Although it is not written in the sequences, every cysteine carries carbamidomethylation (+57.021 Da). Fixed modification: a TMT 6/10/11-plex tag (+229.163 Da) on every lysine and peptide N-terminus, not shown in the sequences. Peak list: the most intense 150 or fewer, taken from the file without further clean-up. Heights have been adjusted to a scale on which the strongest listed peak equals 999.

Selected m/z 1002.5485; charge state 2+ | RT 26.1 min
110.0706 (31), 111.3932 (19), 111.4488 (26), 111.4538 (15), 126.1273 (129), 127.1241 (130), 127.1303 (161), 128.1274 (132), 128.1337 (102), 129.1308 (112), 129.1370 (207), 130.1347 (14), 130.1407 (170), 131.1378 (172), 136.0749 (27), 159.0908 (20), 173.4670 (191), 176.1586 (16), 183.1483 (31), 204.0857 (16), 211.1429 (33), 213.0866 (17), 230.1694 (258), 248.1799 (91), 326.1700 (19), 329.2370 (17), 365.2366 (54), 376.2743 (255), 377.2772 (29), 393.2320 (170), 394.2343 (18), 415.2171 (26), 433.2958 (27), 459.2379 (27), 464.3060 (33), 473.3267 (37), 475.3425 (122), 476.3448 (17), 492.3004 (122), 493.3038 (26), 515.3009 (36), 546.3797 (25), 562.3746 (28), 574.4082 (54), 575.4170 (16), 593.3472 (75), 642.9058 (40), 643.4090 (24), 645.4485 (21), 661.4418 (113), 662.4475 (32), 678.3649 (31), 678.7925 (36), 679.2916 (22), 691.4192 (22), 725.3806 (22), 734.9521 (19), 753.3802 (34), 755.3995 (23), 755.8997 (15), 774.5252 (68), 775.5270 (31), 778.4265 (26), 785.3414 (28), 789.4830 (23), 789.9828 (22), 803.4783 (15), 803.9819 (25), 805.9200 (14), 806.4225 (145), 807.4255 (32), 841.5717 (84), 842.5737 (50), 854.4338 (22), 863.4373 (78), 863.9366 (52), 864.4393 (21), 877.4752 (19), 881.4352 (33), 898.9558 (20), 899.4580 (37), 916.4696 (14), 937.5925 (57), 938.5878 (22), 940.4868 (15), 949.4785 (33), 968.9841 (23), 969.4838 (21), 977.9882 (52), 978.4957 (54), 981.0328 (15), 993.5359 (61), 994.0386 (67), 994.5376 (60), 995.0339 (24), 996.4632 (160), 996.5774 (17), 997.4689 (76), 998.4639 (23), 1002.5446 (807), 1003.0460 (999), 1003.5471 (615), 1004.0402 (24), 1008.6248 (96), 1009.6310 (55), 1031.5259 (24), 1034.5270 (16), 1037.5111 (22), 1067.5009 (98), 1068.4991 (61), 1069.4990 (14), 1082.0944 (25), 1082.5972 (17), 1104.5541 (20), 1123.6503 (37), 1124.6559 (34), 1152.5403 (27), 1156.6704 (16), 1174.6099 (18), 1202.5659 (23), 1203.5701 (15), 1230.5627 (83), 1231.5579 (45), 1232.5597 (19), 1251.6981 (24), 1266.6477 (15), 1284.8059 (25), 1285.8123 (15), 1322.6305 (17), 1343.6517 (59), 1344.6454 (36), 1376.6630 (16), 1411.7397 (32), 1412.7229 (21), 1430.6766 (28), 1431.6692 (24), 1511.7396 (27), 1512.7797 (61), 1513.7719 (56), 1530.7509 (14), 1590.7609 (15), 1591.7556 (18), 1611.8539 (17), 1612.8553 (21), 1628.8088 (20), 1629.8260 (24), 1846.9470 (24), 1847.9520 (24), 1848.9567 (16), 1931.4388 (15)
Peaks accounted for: y1 +K at 376.27, y2 +V at 475.34, y3 +V at 574.41, y4 +S at 661.44, y5 +L at 774.53, y6 +Y at 937.59, y7 +A at 1008.62, y8 +D at 1123.65, y9 +Q at 1251.70, y10 +C at 1411.74, y11 +T at 1512.78, y12 +V at 1611.85, b1 +Y at 393.23, b2 +V at 492.30, b3 +T at 593.35, b4 +C at 753.38, b5 +Q at 881.44, b6 +D at 996.46, b7 +A at 1067.50, b8 +Y at 1230.56, b9 +L at 1343.65, b10 +S at 1430.68, b12 +VV at 1628.81, b11-H2O at 1511.74, a1 at 365.24, a2 at 464.31, a4 at 725.38, a8 at 1202.57, precursor-H2O²⁺ at 993.54, precursor²⁺ at 1002.54, imm(Y) at 136.07, cleaved tag at 230.17, reporter at 126.13, reporter at 127.12, reporter at 127.13, reporter at 128.13, reporter at 128.13, reporter at 129.13, reporter at 129.14, reporter at 130.13, reporter at 130.14, reporter at 131.14, y1 iso1 at 377.28, b1 iso1 at 394.23, y2 iso1 at 476.34, b2 iso1 at 493.30, y3 iso1 at 575.42, y4 iso1 at 662.45, y5 iso1 at 775.53, y6 iso1 at 938.59, precursor-H2O²⁺ iso1 at 994.04, precursor-H2O²⁺ iso2 at 994.54, precursor-H2O²⁺ iso3 at 995.03, b6 iso1 at 997.47, b6 iso2 at 998.46, precursor²⁺ iso1 at 1003.05, precursor²⁺ iso2 at 1003.55, precursor²⁺ iso3 at 1004.04, y7 iso1 at 1009.63, b7 iso1 at 1068.50, b7 iso2 at 1069.50, y8 iso1 at 1124.66, a8 iso1 at 1203.57, b8 iso1 at 1231.56, b8 iso2 at 1232.56, b9 iso1 at 1344.65, b10 iso1 at 1431.67, y11 iso1 at 1513.77, y12 iso1 at 1612.86, b12 iso1 at 1629.83
Peptide call: YVTCQDAYLSVVK (99%)
Modifications: only the fixed ones | Error: +1.0 ppm | Matched intensity: 75% | Backbone bonds with an ion: 12 of 12 | From protein: CTP synthase (CTHT_0000390, G0RXU2) | Location: 310-322 | Taxon: Chaetomium thermophilum | Order not fixed by the main ion series: none

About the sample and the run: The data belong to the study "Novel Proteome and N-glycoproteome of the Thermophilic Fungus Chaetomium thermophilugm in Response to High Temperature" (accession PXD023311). Organism: Thermochaetoides thermophila. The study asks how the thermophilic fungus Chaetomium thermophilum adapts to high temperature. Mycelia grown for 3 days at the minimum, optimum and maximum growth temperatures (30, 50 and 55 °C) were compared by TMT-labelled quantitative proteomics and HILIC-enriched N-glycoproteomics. The sample: strain: CGMCC 3.17990; material: mycelium; medium: CCM medium; time: 3 days growth; temperature: 30, 50 and 55 °C mixed in one TMT set; fraction: 11. Enzymatic digestion was performed using trypsin. Instrument and fragmentation method: Q Exactive Plus, HCD.